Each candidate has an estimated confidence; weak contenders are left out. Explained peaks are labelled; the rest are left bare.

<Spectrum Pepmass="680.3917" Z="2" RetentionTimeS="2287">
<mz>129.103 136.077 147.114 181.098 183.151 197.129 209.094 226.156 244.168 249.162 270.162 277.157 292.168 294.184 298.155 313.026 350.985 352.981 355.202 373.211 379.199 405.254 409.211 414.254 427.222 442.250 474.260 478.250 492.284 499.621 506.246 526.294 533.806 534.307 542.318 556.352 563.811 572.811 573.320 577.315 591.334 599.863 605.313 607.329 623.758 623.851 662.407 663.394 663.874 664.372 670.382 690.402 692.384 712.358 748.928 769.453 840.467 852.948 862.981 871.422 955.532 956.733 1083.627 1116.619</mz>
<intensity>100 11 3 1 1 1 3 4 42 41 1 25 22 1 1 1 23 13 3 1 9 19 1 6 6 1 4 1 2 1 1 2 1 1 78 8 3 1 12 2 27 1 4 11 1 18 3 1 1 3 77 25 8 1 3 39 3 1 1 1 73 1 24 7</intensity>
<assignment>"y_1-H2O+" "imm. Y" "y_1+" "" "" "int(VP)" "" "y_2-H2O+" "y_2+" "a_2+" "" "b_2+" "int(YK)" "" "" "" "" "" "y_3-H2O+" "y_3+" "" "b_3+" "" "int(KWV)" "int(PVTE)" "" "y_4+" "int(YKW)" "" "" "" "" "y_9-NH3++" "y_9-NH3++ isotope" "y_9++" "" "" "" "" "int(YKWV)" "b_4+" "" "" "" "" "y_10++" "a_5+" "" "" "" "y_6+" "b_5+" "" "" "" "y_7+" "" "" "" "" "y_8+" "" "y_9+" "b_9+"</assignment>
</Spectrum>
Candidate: IYKWVPVTEPK
P(correct): 0.99
Mods: none; Error: +6.6 ppm; Explained intensity: 83%; Taxon: Homo sapiens

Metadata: Taxonomy: Homo sapiens. The proteins were cleaved with trypsin. Fragmentation mode: HCD.